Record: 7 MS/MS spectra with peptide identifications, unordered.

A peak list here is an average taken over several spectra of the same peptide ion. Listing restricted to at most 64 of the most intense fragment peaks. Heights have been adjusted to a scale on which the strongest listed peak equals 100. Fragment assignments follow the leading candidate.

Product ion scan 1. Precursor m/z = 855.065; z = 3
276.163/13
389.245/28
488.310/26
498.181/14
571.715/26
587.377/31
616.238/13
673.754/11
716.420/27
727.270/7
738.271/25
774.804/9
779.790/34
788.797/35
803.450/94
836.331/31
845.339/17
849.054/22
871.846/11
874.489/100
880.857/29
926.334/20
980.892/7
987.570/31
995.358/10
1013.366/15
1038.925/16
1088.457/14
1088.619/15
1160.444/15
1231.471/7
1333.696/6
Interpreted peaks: y2+ (276.16) | y3+ (389.25) | y4+ (488.31) | y5+ (587.38) | y6+ (716.42) | y7+ (803.45) | y8+ (874.49) | y9+ (987.57) | y10+ (1088.62) | b9+ (926.33) | b10+ (1013.37) | b11+ (1160.44) | b12+ (1231.47) | b12++ (616.24) | b13++ (673.75) | b14++ (738.27) | b15++ (788.80) | b16++ (845.34) | b17++ (880.86) | b10-H2O+ (995.36) | b10-H2O++ (498.18) | b11-H2O++ (571.72) | b15-H2O++ (779.79) | b16-H2O++ (836.33) | b17-H2O++ (871.85) | precursor-H2O+++ (849.05)
Top hit: HEGDASEEASFADETLASEVVLTR - high
Mods: none
Monoisotopic mass: 2562.1722 Da
Bonds covered: 14 of 23

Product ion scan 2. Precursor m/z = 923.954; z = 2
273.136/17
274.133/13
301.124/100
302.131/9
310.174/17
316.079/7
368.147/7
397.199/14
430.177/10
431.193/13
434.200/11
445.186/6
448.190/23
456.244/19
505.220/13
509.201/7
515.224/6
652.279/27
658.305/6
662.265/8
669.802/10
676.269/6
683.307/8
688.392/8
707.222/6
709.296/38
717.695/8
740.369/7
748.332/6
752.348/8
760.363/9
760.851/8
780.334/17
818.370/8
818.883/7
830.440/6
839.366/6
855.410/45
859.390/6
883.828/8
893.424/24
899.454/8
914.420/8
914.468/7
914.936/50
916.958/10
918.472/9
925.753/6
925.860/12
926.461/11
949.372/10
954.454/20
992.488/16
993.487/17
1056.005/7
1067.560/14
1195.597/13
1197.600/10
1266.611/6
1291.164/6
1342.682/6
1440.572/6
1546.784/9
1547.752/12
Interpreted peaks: y2+ (310.17) | y3+ (397.20) | y7+ (855.41) | y8+ (954.45) | y9+ (1067.56) | y11+ (1195.60) | y12+ (1342.68) | y14+ (1546.78) | b2+ (301.12) | b3+ (448.19) | b4+ (505.22) | b5+ (652.28) | b6+ (709.30) | b7+ (780.33) | b8+ (893.42) | b9+ (992.49) | b3-H2O+ (430.18) | b14-H2O++ (760.36) | a2+ (273.14) | a7+ (752.35) | precursor-H2O++ (914.94) | int(VSEE) (445.19) | int(YFGF) (515.22) | b2+ isotope (302.13) | b9+ isotope (993.49)
Top hit: HYFGFGALVSEELSYK - high
Mods: none
Monoisotopic mass: 1845.8938 Da
Bonds covered: 10 of 15

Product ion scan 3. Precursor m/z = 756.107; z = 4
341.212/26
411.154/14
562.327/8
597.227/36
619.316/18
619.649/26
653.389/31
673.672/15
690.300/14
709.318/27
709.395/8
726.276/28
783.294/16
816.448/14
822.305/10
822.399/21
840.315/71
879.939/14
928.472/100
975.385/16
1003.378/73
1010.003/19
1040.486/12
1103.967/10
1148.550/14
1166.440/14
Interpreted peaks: y3+ (341.21) | y6+ (653.39) | y7+ (816.45) | y15++ (879.94) | y16++ (928.47) | y16+++ (619.32) | y17++ (1010.00) | y17+++ (673.67) | y20++ (1148.55) | b4+ (411.15) | b5+ (597.23) | b6+ (726.28) | b7+ (783.29) | b8+ (840.32) | b9+ (1003.38) | b10+ (1166.44) | b8-H2O+ (822.31) | a9+ (975.39) | int(PLTLH) (562.33) | int(PLTLHF) (709.40) | y16+++ isotope (619.65)
Top hit: HGTDWEGGYYPLTLHFSEDYPSKPPK - fairly high
Mods: none
Monoisotopic mass: 3020.3981 Da
Bonds covered: 11 of 25

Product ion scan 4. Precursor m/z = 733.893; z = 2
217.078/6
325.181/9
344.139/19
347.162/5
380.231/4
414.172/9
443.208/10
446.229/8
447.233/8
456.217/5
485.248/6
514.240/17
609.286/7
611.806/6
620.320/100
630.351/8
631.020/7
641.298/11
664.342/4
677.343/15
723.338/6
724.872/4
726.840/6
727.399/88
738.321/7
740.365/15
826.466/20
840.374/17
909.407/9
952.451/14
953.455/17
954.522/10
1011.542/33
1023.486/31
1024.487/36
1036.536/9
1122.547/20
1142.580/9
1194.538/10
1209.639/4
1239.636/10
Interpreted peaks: y3+ (347.16) | y4+ (446.23) | y6+ (630.35) | y7+ (727.40) | y8+ (826.47) | y9+ (954.52) | y10+ (1011.54) | y11+ (1142.58) | y12+ (1239.64) | y12++ (620.32) | y13++ (677.34) | b3+ (325.18) | b4+ (456.22) | b6+ (641.30) | b7+ (740.37) | y12-NH3++ (611.81) | b7-NH3+ (723.34) | precursor-H2O++ (724.87) | int(PMGQ) (414.17)
Top hit: INPMGQVPAIVDGR - high
Mods: none
Monoisotopic mass: 1465.7711 Da
Bonds covered: 10 of 13

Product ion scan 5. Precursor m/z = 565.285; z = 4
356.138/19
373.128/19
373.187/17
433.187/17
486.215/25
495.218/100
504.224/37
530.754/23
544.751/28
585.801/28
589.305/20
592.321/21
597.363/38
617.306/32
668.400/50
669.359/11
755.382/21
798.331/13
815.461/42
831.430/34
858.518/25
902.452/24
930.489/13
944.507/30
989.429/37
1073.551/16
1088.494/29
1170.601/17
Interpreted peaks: y5+ (597.36) | y6+ (668.40) | y7+ (815.46) | y8+ (944.51) | y9+ (1073.55) | y10+ (1170.60) | y10++ (585.80) | b4+ (433.19) | b5+ (504.22) | b6+ (617.31) | b7++ (373.19) | b9+ (989.43) | b9++ (495.22) | b10+ (1088.49) | b10++ (544.75) | b5-H2O+ (486.22) | a6+ (589.31) | int(PEE) (356.14) | int(QED) (373.13)
Top hit: HTGHAIQEDVPEEFASHILK - high
Mods: none
Monoisotopic mass: 2257.1127 Da
Bonds covered: 11 of 19

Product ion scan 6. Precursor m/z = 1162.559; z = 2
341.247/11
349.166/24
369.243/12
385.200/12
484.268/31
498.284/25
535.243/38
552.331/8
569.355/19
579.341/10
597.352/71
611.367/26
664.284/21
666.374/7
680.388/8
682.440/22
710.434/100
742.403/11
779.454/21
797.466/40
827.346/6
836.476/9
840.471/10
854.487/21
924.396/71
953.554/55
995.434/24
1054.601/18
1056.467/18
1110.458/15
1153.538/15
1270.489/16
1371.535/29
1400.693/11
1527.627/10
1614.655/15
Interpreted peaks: y3+ (349.17) | y4+ (535.24) | y5+ (664.28) | y6+ (827.35) | y7+ (924.40) | y8+ (995.43) | y9+ (1110.46) | y10+ (1270.49) | y11+ (1371.54) | y13+ (1527.63) | y14+ (1614.66) | y19++ (1056.47) | b4+ (369.24) | b5+ (484.27) | b6+ (597.35) | b7+ (710.43) | b8+ (797.47) | b9+ (854.49) | b10+ (953.55) | b11+ (1054.60) | b14+ (1400.69) | b6-H2O+ (579.34) | b8-H2O+ (779.45) | b9-H2O+ (836.48) | a4+ (341.25) | a6+ (569.36) | a7+ (682.44) | precursor-H2O++ (1153.54) | int(GVDL) (385.20)
Top hit: IVGVDLISGVTC(+57.02)DAPYEWSDK - high
Mods: carbamidomethylation on C12
Monoisotopic mass: 2323.1042 Da
Bonds covered: 16 of 20

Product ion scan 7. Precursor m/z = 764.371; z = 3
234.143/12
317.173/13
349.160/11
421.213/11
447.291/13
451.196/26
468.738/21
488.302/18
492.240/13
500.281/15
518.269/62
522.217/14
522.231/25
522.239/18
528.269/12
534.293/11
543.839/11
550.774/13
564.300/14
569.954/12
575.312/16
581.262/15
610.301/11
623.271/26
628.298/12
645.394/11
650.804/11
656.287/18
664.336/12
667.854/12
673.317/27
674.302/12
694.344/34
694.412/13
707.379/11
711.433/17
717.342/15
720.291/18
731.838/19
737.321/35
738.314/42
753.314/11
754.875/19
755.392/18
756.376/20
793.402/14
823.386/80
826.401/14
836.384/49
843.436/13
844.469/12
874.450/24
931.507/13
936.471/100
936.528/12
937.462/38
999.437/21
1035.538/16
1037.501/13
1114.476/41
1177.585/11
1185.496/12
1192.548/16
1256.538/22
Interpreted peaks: y3+ (451.20) | y4+ (522.23) | y5+ (623.27) | y6+ (737.32) | y7+ (836.38) | y8+ (999.44) | y9+ (1114.48) | y10+ (1185.50) | y11+ (1256.54) | b6+ (581.26) | b7+ (694.34) | b8+ (823.39) | b9+ (936.47) | b9++ (468.74) | b10+ (1035.54) | b10++ (518.27) | b12+ (1177.59) | y6-CH4SO+ (673.32) | y6-NH3+ (720.29) | y11-CH4SO+ (1192.55) | b16-NH3++ (826.40) | b9+ isotope (937.46)
Top hit: HGVTADIELVAADYVNTAM(+15.99)ER - high
Mods: oxidation on M19
Monoisotopic mass: 2290.0900 Da
Bonds covered: 13 of 20

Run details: Taxon: Zea mays. Tandem mass spectra were obtained by CID.